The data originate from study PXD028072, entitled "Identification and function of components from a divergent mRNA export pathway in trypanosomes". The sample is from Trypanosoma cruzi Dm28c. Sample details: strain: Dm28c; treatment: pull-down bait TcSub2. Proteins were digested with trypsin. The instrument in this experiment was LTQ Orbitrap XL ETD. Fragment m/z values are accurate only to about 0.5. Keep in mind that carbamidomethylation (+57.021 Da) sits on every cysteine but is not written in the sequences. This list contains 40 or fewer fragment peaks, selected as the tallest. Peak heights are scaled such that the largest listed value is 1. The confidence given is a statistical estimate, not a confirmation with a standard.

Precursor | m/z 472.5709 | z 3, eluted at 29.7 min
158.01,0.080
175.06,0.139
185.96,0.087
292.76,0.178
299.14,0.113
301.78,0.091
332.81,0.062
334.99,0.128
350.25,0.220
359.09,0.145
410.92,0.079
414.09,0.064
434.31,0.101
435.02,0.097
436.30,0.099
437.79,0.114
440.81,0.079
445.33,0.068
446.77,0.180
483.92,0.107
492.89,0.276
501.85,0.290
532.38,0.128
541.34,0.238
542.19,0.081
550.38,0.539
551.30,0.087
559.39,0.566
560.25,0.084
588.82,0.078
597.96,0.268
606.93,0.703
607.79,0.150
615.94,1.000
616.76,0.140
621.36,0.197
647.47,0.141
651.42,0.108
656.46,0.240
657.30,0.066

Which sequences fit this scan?
NALDLGDDRRDR (very high)

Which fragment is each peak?
158.01 a2+ or y1-NH3+, 175.06 y1+, 185.96 b2+, 292.76 b6++, 299.14 b3+, 301.78 y4++, 350.25 b7++, 410.92 y10+++, 414.09 b4+, 445.33 y7++, 501.85 y8++, 550.38 y9-H2O++, 559.39 y9++, 606.93 y10-H2O++, 615.94 y10++, 621.36 b11++, 651.42 y11++

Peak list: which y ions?
y1, y4, y7, y8, y9, y10 and y11.

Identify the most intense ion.
What appears at m/z 615.94 is y10++, namely the last 10 residues (LDLGDDRRDR), charge 2+.

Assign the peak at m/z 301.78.
What appears at m/z 301.78 is y4++, namely the last 4 residues (RRDR), charge 2+.